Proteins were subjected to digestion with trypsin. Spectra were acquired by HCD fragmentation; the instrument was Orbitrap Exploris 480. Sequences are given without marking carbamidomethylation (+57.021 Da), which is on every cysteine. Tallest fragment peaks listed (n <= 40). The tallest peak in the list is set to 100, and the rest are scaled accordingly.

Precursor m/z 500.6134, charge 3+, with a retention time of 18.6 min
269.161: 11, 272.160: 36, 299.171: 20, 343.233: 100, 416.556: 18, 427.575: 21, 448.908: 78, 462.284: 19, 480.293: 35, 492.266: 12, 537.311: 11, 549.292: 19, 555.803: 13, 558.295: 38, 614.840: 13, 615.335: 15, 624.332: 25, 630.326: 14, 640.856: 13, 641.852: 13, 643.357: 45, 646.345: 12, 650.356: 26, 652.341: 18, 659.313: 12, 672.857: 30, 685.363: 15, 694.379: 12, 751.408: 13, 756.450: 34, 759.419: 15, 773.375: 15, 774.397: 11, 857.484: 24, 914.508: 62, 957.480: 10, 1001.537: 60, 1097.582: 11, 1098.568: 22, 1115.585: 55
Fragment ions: 343.233 (y3), 480.293 (y4), 643.357 (y5), 756.450 (y6), 914.508 (y8), 1001.537 (y9), 1115.585 (y10), 558.295 (y10++), 614.840 (y11++), 650.356 (y12++), 272.160 (b3), 857.484 (b9), 462.284 (y4-H2O), 492.266 (y9-H2O++), 1097.582 (y10-H2O), 1098.568 (y10-NH3), 549.292 (y10-H2O++), 299.171 (internal ALN)
Plausible peptides:
1. TVALNSGTLYHPVK (almost certain, 99%)
Mods: none | Calculated mass: 1498.8144 Da | Precursor error: +2.7 ppm | Backbone bonds with an ion: 9 of 13 | Neutral mass: 1498.818 Da